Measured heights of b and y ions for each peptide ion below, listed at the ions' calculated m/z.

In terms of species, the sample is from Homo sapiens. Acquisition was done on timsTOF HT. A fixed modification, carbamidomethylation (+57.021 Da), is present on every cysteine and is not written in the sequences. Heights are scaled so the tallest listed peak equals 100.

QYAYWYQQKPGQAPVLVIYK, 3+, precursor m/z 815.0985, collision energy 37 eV
- 292.129 = 24 [b2]
- 310.176 = 66 [y2]
- 363.166 = 54 [b3]
- 416.271 = 47 [y7++]
- 522.329 = 25 [y4]
- 526.230 = 22 [b4]
- 592.856 = 18 [y11++]
- 635.413 = 33 [y5]
- 656.903 = 59 [y12++]
- 712.309 = 25 [b5]
- 720.932 = 31 [y13++]
- 734.481 = 36 [y6]
- 784.962 = 77 [y14++]
- 831.534 = 21 [y7]
- 866.493 = 100 [y15++]
- 875.372 = 27 [b6]
- 902.571 = 19 [y8]
- 959.533 = 87 [y16++]
- 961.483 = 63 [b16++]
- 1041.065 = 39 [y17++]
- 1076.583 = 48 [y18++]
- 1087.651 = 17 [y10]
- 1131.489 = 13 [b8]
- 1158.115 = 30 [y19++]
- 1184.704 = 21 [y11]
- 1312.799 = 18 [y12]
- 1612.754 = 29 [b13]

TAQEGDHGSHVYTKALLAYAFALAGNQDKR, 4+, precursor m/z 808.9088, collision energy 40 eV
- 303.214 = 16 [y2]
- 394.704 = 51 [y7++]
- 430.193 = 57 [b4]
- 451.246 = 53 [y8++]
- 486.765 = 54 [y9++]
- 510.710 = 45 [b10++]
- 546.299 = 15 [y4]
- 560.244 = 29 [b11++]
- 560.299 = 40 [y10++]
- 595.817 = 41 [y11++]
- 641.776 = 39 [b12++]
- 660.342 = 56 [y5]
- 677.349 = 56 [y12++]
- 692.300 = 22 [b13++]
- 717.364 = 42 [y6]
- 739.301 = 34 [b7]
- 769.410 = 28 [y14++]
- 788.401 = 100 [y7]
- 791.866 = 44 [b15++]
- 796.322 = 18 [b8]
- 861.470 = 19 [y16++]
- 883.354 = 17 [b9]
- 901.485 = 76 [y8]
- 904.950 = 27 [b17++]
- 925.518 = 24 [y17++]
- 972.522 = 27 [y9]
- 976.042 = 29 [y18++]
- 1020.413 = 25 [b10]
- 1022.000 = 28 [b19++]
- 1057.519 = 51 [b20++]
- 1057.573 = 61 [y19++]
- 1119.481 = 32 [b11]
- 1119.591 = 29 [y10]
- 1131.053 = 27 [b21++]
- 1166.572 = 29 [b22++]
- 1190.628 = 30 [y11]
- 1223.114 = 19 [b23++]
- 1353.691 = 17 [y12]

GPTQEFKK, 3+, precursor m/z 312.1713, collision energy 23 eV
- 211.642 = 100 [y3++]
- 275.208 = 41 [y2]
- 390.716 = 50 [y6++]
- 422.276 = 71 [y3]
- 551.319 = 40 [y4]
- 679.377 = 25 [y5]
- 780.425 = 35 [y6]

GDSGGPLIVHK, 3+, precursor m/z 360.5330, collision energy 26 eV
- 284.172 = 67 [y2]
- 317.109 = 24 [b4]
- 353.734 = 65 [y6++]
- 374.131 = 57 [b5]
- 382.245 = 44 [y7++]
- 383.240 = 83 [y3]
- 410.756 = 100 [y8++]
- 496.324 = 73 [y4]
- 609.408 = 41 [y5]
- 706.461 = 28 [y6]
- 763.482 = 45 [y7]
- 820.504 = 26 [y8]

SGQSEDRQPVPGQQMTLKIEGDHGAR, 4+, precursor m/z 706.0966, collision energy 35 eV
- 273.119 = 27 [b3]
- 440.236 = 39 [y4]
- 444.694 = 43 [b8++]
- 491.757 = 48 [y9++]
- 493.220 = 100 [b9++]
- 542.755 = 31 [b10++]
- 598.823 = 58 [y11++]
- 612.285 = 23 [y6]
- 728.372 = 40 [y13++]
- 760.322 = 25 [b7]
- 820.912 = 52 [y15++]
- 854.411 = 55 [y8]
- 869.439 = 35 [y16++]
- 888.381 = 27 [b8]
- 1084.502 = 26 [b10]
- 1095.591 = 29 [y10]
- 1196.638 = 26 [y11]

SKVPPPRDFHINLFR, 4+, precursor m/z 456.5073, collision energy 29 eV
- 216.134 = 15 [b2]
- 322.187 = 15 [y2]
- 400.232 = 25 [y6++]
- 435.271 = 12 [y3]
- 439.248 = 27 [b8++]
- 473.767 = 17 [y7++]
- 549.314 = 39 [y4]
- 657.857 = 100 [y10++]
- 662.398 = 10 [y5]
- 706.383 = 46 [y11++]
- 754.910 = 20 [y12++]
- 799.457 = 30 [y6]
- 804.444 = 18 [y13++]
- 946.526 = 10 [y7]
- 1061.553 = 14 [y8]

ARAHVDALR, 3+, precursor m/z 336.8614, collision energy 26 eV
- 228.146 = 16 [b2]
- 288.203 = 7 [y2]
- 299.183 = 9 [b3]
- 325.672 = 14 [b6++]
- 355.701 = 11 [y6++]
- 359.240 = 27 [y3]
- 361.191 = 8 [b7++]
- 391.219 = 22 [y7++]
- 436.242 = 100 [b4]
- 474.267 = 74 [y4]
- 535.310 = 5 [b5]
- 573.336 = 38 [y5]
- 650.337 = 16 [b6]
- 710.394 = 10 [y6]
- 721.374 = 9 [b7]
- 781.432 = 8 [y7]

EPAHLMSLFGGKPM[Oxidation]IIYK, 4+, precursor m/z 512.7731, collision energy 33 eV
- 310.176 = 91 [y2]
- 423.260 = 96 [y3]
- 511.789 = 84 [y9++]
- 548.283 = 31 [b5]
- 585.323 = 100 [y10++]
- 679.323 = 63 [b6]
- 683.380 = 30 [y5]
- 780.432 = 36 [y6]
- 1022.570 = 33 [y9]

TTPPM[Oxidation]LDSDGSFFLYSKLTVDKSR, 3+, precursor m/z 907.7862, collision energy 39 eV
- 203.103 = 67 [b2]
- 262.151 = 44 [y2]
- 390.246 = 73 [y3]
- 409.740 = 66 [y7++]
- 473.788 = 62 [y8++]
- 505.273 = 39 [y4]
- 517.304 = 100 [y9++]
- 598.835 = 27 [y10++]
- 604.341 = 69 [y5]
- 655.377 = 40 [y11++]
- 657.328 = 34 [b6]
- 705.389 = 62 [y6]
- 728.912 = 93 [y12++]
- 818.473 = 30 [y7]
- 859.387 = 30 [b8]
- 874.473 = 96 [y15++]
- 931.986 = 27 [y16++]
- 946.568 = 40 [y8]
- 975.502 = 57 [y17++]
- 1033.016 = 47 [y18++]
- 1033.600 = 30 [y9]
- 1089.557 = 66 [y19++]
- 1163.075 = 62 [y20++]
- 1196.663 = 33 [y10]
- 1211.602 = 59 [y21++]
- 1260.128 = 75 [y22++]
- 1456.816 = 36 [y12]

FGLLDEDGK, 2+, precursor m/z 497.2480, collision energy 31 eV
- 204.134 = 66 [y2]
- 319.161 = 100 [y3]
- 448.204 = 79 [y4]
- 563.231 = 49 [y5]
- 676.315 = 41 [y6]
- 789.399 = 57 [y7]
- 846.420 = 55 [y8]

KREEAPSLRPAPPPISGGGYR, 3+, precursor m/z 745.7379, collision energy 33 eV
- 452.225 = 100 [y4]
- 452.238 = 79 [y9++]
- 500.764 = 94 [y10++]
- 534.301 = 52 [b9++]
- 543.289 = 83 [b4]
- 618.346 = 72 [b11++]
- 666.873 = 77 [b12++]
- 715.399 = 54 [b13++]
- 798.410 = 60 [b7]
- 846.963 = 51 [y17++]
- 911.495 = 61 [b8]
- 949.516 = 45 [b19++]
- 976.005 = 58 [y19++]
- 1000.521 = 57 [y10]
- 1031.047 = 55 [b20++]
- 1168.611 = 55 [y12]